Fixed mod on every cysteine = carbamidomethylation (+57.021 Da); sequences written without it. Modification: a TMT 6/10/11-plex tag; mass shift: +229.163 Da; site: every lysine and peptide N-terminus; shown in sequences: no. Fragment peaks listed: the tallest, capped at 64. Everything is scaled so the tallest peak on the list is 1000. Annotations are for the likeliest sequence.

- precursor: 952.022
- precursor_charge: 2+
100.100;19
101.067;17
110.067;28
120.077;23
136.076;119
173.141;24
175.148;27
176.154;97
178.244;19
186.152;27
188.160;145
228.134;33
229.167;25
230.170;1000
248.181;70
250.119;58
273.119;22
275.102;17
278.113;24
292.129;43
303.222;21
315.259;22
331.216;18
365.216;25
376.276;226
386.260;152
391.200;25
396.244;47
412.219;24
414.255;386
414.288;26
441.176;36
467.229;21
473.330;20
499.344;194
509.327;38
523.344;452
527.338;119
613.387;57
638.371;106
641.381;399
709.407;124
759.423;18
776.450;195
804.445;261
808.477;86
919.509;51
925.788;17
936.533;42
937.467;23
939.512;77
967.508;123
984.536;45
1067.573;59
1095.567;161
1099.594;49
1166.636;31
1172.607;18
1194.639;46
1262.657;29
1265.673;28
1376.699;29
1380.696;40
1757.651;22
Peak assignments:
376.276 y1+ +K
523.344 y2+ +F
638.371 y3+ +D
709.407 y4+ +A
808.477 y5+ +V
936.533 y6+ +Q
1099.594 y7+ +Y
1262.657 y8+ +Y
1376.699 y9+ +N
414.255 b2+ +PS
527.338 b3+ +I
641.381 b4+ +N
804.445 b5+ +Y
967.508 b6+ +Y
1095.567 b7+ +Q
1194.639 b8+ +V
1265.673 b9+ +A
1380.696 b10+ +D
919.509 y6-NH3+
396.244 b2-H2O+
509.327 b3-H2O+
386.260 a2+
499.344 a3+
613.387 a4+
776.450 a5+
939.512 a6+
1067.573 a7+
1166.636 a8+
228.134 int. IN
250.119 int. NY-CO
278.113 int. NY
292.129 int. YQ
391.200 int. INY
441.176 int. NYY
136.076 Y immonium
230.170 intact tag
Best match: PSINYYQVADFK (0.99)
Mods: only the fixed ones | Formula: C84[13C]8H137N17[15N]2O24 | Calculated mass: 1902.0293 Da | Bonds covered: 10 of 11 | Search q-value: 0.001 | Protein: Ribonuclease T2 (RNASET2, O00584) | Residues: 158-169 | Protein's organism: Homo sapiens | Observed mass: 1902.029 Da

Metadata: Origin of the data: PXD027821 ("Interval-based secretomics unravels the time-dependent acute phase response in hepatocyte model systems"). The sample is from Homo sapiens. Secretomes dried, processed by SP3, digested with trypsin/LysC, TMT-labelled, pooled, high-pH reversed-phase fractionated into 8 fractions; nanoLC C18 50 cm, DDA on Q Exactive Plus or Orbitrap Fusion Lumos. Sample details: material: secretome (cell culture supernatant). Cleavage enzyme: trypsin.